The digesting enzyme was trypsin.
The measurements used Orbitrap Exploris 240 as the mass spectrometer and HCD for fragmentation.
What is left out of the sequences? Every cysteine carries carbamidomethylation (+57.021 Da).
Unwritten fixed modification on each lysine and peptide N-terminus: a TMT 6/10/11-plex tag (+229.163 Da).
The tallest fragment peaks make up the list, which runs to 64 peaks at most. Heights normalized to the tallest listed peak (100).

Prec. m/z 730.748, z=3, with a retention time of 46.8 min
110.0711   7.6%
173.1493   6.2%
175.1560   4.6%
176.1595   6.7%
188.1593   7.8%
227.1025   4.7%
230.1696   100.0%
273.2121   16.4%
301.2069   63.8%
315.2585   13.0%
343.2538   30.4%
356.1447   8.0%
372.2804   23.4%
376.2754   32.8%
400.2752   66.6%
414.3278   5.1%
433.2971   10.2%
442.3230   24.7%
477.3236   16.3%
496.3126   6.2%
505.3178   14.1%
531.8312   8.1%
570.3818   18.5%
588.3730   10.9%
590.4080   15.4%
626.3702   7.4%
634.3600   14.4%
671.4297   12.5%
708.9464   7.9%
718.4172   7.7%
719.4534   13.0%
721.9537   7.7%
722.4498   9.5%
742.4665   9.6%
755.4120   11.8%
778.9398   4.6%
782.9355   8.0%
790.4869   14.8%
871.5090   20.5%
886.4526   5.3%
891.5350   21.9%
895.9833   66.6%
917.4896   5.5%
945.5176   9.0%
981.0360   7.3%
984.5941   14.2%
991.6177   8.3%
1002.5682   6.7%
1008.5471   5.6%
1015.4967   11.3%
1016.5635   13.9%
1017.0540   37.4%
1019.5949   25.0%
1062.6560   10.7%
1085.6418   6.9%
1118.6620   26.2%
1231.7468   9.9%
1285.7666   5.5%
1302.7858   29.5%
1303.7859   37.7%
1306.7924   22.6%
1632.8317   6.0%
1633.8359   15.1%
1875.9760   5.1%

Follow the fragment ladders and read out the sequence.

From precursor m/z 730.748 and charge 3+, the neutral mass comes to 2189.222 Da.

Reading from the C-terminal end, the y series starts at water plus a proton (19.018):
y1 376.2754: +357.2576 = K(+229.16)
y2 505.3178: +129.0424 = E
y3 634.3600: +129.0422 = E
y4 991.6177: +357.2577 = K(+229.16)
y5 1062.6560: +71.0383 = A
Intact peptide (MH+) less the final y ion: 1127.57 = residues not identified by this step

Starting from a proton (1.007), the b series reads from the N-terminus:
b1 301.2069: +300.1996 = A with the terminal +229.16
b2 400.2752: +99.0683 = V
b4 626.3702: +226.0950 = a gap, perhaps E + P
b5 755.4120: +129.0418 = E
b6 886.4526: +131.0406 = M
b7 1015.4967: +129.0441 = E

The complement of y 1062.6560 lies 113.08 from b 1015.4967: L/I

What the steps support is AV{226.0950}EMELAKEEK; they leave the rest open. Mass does not tell L from I, so L stands for either.

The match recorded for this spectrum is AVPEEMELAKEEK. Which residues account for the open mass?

226.0950 = PE (calculated 226.095)
Calculated mass 2189.222 Da; observed 2189.222 Da.

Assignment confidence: near certain, 99%
Peaks accounted for:
intact tag 230.1696
a(1) 273.2121
b(1) 301.2069
int(PEE) 356.1447
a(2) 372.2804
y(1) 376.2754
b(2) 400.2752
y(4) 2+ 496.3126
y(2) 505.3178
y(5) 2+ 531.8312
y(6) 2+ 588.3730
b(4) 626.3702
y(3) 634.3600
int(ELAK) 671.4297
y(8) 2+ 718.4172
b(5) 755.4120
b(10) 2+ 778.9398
y(9) 2+ 782.9355
b(6) 886.4526
y(11) 2+ 895.9833
y(12) 2+ 945.5176
y(4) 991.6177
b(7) 1015.4967
y(5) 1062.6560